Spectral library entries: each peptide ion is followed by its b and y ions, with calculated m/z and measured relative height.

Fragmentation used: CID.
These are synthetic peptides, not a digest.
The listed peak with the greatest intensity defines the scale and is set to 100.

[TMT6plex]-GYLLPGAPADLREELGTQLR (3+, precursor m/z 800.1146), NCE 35
(287.192 1)[b1] (450.255 6)[b2] (551.304 2)[y9 2+] (563.339 16)[b3]
(574.331 4)[y5] (607.846 100)[y10 2+] (665.360 2)[y11 2+] (676.423 30)[b4]
(687.415 10)[y6] (727.422 4)[b12 2+] (749.405 4)[y13 2+] (773.476 2)[b5]
(784.923 2)[y14 2+] (813.434 1)[y15 2+] (816.457 3)[y7] (830.497 3)[b6]
(856.464 8)[b14 2+] (861.960 28)[y16 2+] (901.534 10)[b7] (913.006 2)[b15 2+]
(918.502 7)[y17 2+] (941.517 2)[b16 2+] (945.500 5)[y8] (975.044 6)[y18 2+]
(1056.070 8)[b18 2+] (1112.612 4)[b19 2+] (1184.651 28)[b10] (1214.685 2)[y10]

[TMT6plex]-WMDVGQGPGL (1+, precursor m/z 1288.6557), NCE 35
(416.250 8)[b1] (547.290 12)[b2] (627.346 1)[y7] (662.317 100)[b3]
(761.385 45)[b4] (818.407 26)[b5] (873.413 2)[y9] (946.465 85)[b6]
(1003.487 67)[b7] (1100.540 4)[b8] (1157.561 20)[b9]

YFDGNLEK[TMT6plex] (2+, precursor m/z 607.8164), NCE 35
(311.139 10)[b2] (376.276 52)[y1] (426.166 9)[b3] (452.750 6)[y6 2+]
(483.187 4)[b4] (505.318 100)[y2] (526.285 5)[y7 2+] (597.230 10)[b5]
(618.402 35)[y3] (710.314 24)[b6] (732.445 12)[y4] (789.467 17)[y5]
(839.357 9)[b7] (904.494 35)[y6]

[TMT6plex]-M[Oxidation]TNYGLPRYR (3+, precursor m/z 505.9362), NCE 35
(175.119 24)[y1] (338.182 18)[y2] (352.714 14)[y5 2+] (377.206 14)[b1]
(381.224 18)[y6 2+] (478.253 8)[b2] (494.283 35)[y3] (519.778 59)[y8 2+]
(570.301 41)[y9 2+] (589.813 33)[b8 2+] (591.336 100)[y4] (592.296 65)[b3]
(671.345 43)[b9 2+] (704.420 4)[y5] (755.360 6)[b4] (761.442 10)[y6]
(812.381 69)[b5] (925.465 16)[b6]

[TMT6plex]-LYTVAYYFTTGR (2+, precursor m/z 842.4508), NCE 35
(333.188 4)[y3] (343.254 46)[b1] (434.236 5)[y4] (489.738 1)[y8 2+]
(506.318 40)[b2] (581.304 12)[y5] (589.796 12)[y10 2+] (607.365 42)[b3]
(706.434 40)[b4] (744.367 27)[y6] (777.471 80)[b5] (907.431 40)[y7]
(940.534 62)[b6] (978.468 79)[y8] (1077.536 44)[y9] (1103.597 38)[b7]
(1178.584 68)[y10] (1250.666 16)[b8] (1341.647 100)[y11] (1351.714 8)[b9]
(1509.783 7)[b11]

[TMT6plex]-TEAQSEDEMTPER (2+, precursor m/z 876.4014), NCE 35
(331.218 6)[b1] (401.214 11)[y3] (460.260 25)[b2] (502.262 5)[y4]
(503.711 3)[y8 2+] (531.298 15)[b3] (633.302 31)[y5] (659.356 23)[b4]
(746.388 11)[b5] (762.345 97)[y6] (990.458 100)[b7] (1006.415 6)[y8]
(1093.447 19)[y9] (1119.500 30)[b8] (1221.505 6)[y10] (1250.541 15)[b9]
(1292.542 26)[y11] (1351.589 21)[b10] (1421.585 10)[y12] (1577.684 12)[b12]

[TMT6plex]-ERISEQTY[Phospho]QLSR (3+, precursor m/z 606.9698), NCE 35
(175.119 5)[y1] (258.161 27)[b2 2+] (262.151 18)[y2] (314.703 9)[b3 2+]
(358.219 28)[b4 2+] (359.213 8)[b1] (375.235 13)[y3] (422.740 70)[b5 2+]
(486.769 65)[b6 2+] (503.294 16)[y4] (515.314 15)[b2] (537.293 15)[b7 2+]
(552.740 3)[y8 2+] (628.398 4)[b3] (652.798 3)[y10 2+] (658.808 27)[b8 2+]
(715.430 10)[b4] (722.837 100)[b9 2+] (730.848 13)[y11 2+] (746.323 22)[y5]
(779.379 45)[b10 2+] (822.895 33)[b11 2+] (844.473 6)[b5] (847.371 55)[y6]
(972.531 3)[b6] (975.430 2)[y7] (1104.472 3)[y8] (1191.504 5)[y9]
(1304.588 2)[y10] (1316.609 1)[b8]

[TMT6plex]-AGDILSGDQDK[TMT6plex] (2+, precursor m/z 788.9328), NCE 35
(301.207 6)[b1] (358.229 3)[b2] (376.276 63)[y1] (473.256 100)[b3]
(491.303 3)[y2] (586.340 24)[b4] (619.361 70)[y3] (699.424 30)[b5]
(734.388 4)[y4] (843.477 2)[b7] (878.442 33)[y6] (958.504 80)[b8]
(991.526 23)[y7] (1086.563 6)[b9] (1104.610 80)[y8] (1201.590 75)[b10]
(1219.637 7)[y9] (1276.658 14)[y10]

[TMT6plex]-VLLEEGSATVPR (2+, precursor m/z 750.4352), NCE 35
(272.172 16)[y2] (315.682 1)[y6 2+] (329.239 52)[b1] (371.240 5)[y3]
(442.323 51)[b2] (472.288 7)[y4] (473.235 9)[y9 2+] (543.325 8)[y5]
(555.407 41)[b3] (630.357 7)[y6] (684.449 55)[b4] (687.378 67)[y7]
(813.492 64)[b5] (816.421 50)[y8] (870.513 13)[b6] (945.464 52)[y9]
(957.545 11)[b7] (1028.583 11)[b8] (1058.548 65)[y10] (1129.630 18)[b9]
(1171.632 100)[y11] (1228.699 6)[b10] (1325.751 7)[b11]

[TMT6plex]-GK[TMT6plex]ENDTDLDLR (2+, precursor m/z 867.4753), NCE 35
(288.203 47)[y2] (516.314 21)[y4] (609.822 3)[b7 2+] (723.877 6)[b9 2+]
(724.383 3)[y10 2+] (732.389 38)[y6] (773.492 6)[b3] (780.419 3)[b10 2+]
(961.458 6)[y8] (1002.562 44)[b5] (1218.637 41)[b7] (1446.748 100)[b9]
(1447.759 47)[y10] (1559.832 6)[b10]

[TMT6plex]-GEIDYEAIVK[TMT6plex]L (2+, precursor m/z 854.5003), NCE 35
(287.192 3)[b1] (386.778 3)[y5 2+] (416.234 22)[b2] (489.360 25)[y2]
(529.318 11)[b3] (588.428 25)[y3] (644.345 100)[b4] (701.512 15)[y4]
(711.408 2)[y10 2+] (772.549 26)[y5] (788.953 75)[b10 2+] (807.409 12)[b5]
(901.592 12)[y6] (936.451 28)[b6] (1007.488 27)[b7] (1064.655 72)[y7]
(1120.572 27)[b8] (1179.682 17)[y8] (1219.641 21)[b9] (1292.766 12)[y9]
(1421.809 3)[y10]